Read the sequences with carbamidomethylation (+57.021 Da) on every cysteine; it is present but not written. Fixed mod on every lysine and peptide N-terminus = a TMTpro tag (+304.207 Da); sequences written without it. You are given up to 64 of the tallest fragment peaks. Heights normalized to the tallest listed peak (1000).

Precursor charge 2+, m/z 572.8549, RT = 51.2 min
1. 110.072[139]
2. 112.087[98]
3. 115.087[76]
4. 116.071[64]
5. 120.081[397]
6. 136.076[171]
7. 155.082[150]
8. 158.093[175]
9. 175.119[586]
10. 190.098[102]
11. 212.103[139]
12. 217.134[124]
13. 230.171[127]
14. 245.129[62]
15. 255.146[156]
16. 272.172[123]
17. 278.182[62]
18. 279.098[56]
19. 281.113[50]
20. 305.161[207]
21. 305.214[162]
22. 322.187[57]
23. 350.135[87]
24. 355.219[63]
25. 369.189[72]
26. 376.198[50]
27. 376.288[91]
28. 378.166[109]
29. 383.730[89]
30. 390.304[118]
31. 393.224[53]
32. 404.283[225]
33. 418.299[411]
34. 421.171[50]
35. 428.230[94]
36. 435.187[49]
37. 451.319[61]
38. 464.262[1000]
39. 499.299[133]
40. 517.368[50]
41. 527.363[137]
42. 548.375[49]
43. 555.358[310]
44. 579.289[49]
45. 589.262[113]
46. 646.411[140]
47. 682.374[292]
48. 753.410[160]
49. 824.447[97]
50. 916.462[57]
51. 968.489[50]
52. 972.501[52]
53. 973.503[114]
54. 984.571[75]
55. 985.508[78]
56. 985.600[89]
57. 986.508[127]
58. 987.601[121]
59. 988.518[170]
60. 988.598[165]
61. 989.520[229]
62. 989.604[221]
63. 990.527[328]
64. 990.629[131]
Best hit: VLEINPR - 0.98
Chemical formula: C45[13C]7H90N12[15N]2O14
Calculated mass: 1143.6936 Da
Share of listed intensity explained: 21%
Measured neutral mass: 1143.695 Da
Peaks accounted for: immonium R-NH3 at 112.087; y1-NH3+ at 158.093; y1+ at 175.119; y2-NH3+ at 255.146; y2+ at 272.172; tag ion at 305.214; y3-NH3+ at 369.189; a1+ at 376.288; b1+ at 404.283; y4+ at 499.299; b2+ at 517.368; b3+ at 646.411
Likely interfering peptide: VYDAAFR (2+), giving y2+ at 322.187; y3+ at 393.224; y4+ at 464.262; y5+ at 579.289; b3+ at 682.374; b4+ at 753.410; b5+ at 824.447

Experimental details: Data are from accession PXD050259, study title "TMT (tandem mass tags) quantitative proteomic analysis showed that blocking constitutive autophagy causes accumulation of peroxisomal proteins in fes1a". Source species: Arabidopsis thaliana. Recorded for this sample: material: seedlings; medium: MS solid medium. Digestion protease: trypsin. Run on Q Exactive HF, fragmented with HCD.